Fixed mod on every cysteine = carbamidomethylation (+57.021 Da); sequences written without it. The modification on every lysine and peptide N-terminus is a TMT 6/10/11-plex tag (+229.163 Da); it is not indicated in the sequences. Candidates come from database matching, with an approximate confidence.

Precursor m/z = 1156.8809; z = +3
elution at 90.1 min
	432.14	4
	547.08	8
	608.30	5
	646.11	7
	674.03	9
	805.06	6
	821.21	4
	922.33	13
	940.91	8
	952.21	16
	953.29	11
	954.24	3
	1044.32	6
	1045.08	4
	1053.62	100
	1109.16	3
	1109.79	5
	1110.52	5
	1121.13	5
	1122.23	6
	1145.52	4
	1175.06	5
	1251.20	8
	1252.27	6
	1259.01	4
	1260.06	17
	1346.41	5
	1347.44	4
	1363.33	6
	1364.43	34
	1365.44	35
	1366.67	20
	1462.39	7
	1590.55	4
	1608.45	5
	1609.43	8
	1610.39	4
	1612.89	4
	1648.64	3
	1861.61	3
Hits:
  YALDEMPTTLPQGTINMNQCTDVVDGEAR, 90%
Mods: only the fixed ones
Elemental formula: C142[13C]4H235N38[15N]O52S3
Calculated mass: 3467.6210 Da
Error: -0.0 ppm
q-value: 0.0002
Fragment ions:
* 432.14 = y4
* 547.08 = y5
* 646.11 = y6
* 805.06 = y14^2
* 821.21 = b5
* 922.33 = b15-H2O^2 or b15-NH3^2
* 952.21 = b6
* 953.29 = b6 iso1
* 1053.62 = b17^2
* 1109.16 = y20^2
* 1110.52 = b18^2
* 1121.13 = y10
* 1251.20 = b9
* 1252.27 = b9 iso1
* 1259.01 = y23^2
* 1363.33 = y12
* 1364.43 = b10
* 1365.44 = b10 iso1
* 1608.45 = y14
* 1861.61 = y17-H2O

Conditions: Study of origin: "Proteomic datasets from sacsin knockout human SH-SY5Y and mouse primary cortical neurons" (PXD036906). Sample source (organism): Mus musculus. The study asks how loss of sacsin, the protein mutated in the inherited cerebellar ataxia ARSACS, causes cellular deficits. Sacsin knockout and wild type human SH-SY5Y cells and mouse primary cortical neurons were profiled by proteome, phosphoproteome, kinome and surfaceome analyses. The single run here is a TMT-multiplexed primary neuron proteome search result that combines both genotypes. The enzyme used for digestion was trypsin. Acquired with CID fragmentation. Fragment m/z values are accurate only to about 0.5.